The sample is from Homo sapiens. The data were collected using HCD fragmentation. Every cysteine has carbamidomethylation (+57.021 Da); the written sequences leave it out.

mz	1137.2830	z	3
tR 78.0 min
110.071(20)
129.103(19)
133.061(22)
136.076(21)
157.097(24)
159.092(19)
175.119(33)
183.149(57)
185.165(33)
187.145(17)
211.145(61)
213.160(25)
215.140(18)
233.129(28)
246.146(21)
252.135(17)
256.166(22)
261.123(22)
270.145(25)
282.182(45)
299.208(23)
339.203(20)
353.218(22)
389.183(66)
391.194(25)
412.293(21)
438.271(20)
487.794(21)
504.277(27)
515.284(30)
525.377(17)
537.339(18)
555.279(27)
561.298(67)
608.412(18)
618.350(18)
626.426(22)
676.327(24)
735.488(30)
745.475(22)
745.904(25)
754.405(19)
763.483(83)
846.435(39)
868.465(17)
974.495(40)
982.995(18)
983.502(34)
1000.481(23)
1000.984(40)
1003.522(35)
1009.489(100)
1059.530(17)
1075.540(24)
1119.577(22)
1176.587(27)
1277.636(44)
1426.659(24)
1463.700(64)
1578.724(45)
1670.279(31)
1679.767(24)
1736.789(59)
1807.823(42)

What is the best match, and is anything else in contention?
KGIVVGIKVDKGVVPLAGTDGETTTQGLDGLSER (90%)

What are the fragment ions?
175.119: y1, 391.194: y3, 504.277: y4, 561.298: y5, 676.327: y6, 846.435: y8, 974.495: y9, 1075.540: y10, 1176.587: y11, 1277.636: y12, 1463.700: y14, 1578.724: y15, 1679.767: y16, 1736.789: y17, 1807.823: y18, 1009.489: y20²⁺, 299.208: b3, 745.475: b15²⁺, 1000.481: y20-H2O²⁺, 1000.984: y20-NH3²⁺, 282.182: b3-NH3, 537.339: b6-NH3, 129.103: internal VG-CO, 157.097: internal VG, 183.149: internal PL-CO, 185.165: internal IV-CO, 211.145: internal PL, 213.160: internal IV, 256.166: internal VVG, 339.203: internal PLAG, 353.218: internal GVVP, 555.279: internal PLAGTD

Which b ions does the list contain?
b3 and b15.

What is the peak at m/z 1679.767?
m/z 1679.767 is identified as y16, representing the last 16 residues (TDGETTTQGLDGLSER), charge 1+.

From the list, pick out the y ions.
y1, y3, y4, y5, y6, y8, y9, y10, y11, y12, y14, y15, y16, y17, y18 and y20.